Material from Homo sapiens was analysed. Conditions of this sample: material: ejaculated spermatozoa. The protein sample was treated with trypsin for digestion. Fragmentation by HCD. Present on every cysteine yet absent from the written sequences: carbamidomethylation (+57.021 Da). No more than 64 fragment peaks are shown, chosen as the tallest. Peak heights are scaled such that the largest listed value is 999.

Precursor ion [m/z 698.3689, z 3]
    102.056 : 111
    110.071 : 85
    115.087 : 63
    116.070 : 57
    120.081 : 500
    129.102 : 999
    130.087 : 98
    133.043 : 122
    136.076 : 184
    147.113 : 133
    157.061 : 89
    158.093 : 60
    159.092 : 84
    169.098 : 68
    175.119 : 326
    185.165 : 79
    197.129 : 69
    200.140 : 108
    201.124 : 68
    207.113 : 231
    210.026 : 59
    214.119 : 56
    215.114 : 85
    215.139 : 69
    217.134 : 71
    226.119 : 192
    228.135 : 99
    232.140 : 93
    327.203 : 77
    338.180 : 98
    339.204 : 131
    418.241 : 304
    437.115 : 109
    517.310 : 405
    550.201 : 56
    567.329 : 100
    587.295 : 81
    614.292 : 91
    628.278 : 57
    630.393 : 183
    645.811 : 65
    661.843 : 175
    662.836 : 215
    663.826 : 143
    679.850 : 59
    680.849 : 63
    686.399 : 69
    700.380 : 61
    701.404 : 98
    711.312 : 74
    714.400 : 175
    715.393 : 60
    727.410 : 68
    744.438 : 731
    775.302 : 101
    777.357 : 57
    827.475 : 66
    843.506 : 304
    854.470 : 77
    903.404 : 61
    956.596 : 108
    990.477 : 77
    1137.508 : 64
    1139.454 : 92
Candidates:
#1 SFKPQICEM[Oxidation]IVNLVSVGR [secure, 99%]
PTMs: oxidation on M9
Formula: C91H153N25O27S2
Intensity explained: 53%
Protein: Dynein axonemal heavy chain 8 (DNAH8, Q96JB1)
Organism: Homo sapiens
Observed mass: 2092.085 Da
Order not fixed by the main ion series: S1-I6, C7-E8, S15-V16
Fragment ions: immonium E at 102.06; immonium F at 120.08; immonium C(cam) at 133.04; y_1-NH3 at 158.09; y_1 at 175.12; internal-NL-CO at 200.14; a_2 at 207.11; internal-VN at 214.12; y_2-NH3 at 215.11; internal-PQ at 226.12; internal-NL at 228.14; y_2 at 232.14; internal-IVN at 327.20; internal-PQI at 339.20; y_4 at 418.24; internal-CEM[Oxidation] at 437.12; y_5 at 517.31; internal-ICEM[Oxidation] at 550.20; internal-PQICE at 628.28; y_6 at 630.39; b_6 at 701.40; y_7-NH3 at 727.41; y_7 at 744.44; y_8 at 843.51; y_9 at 956.60; b_8 at 990.48; b_9 at 1137.51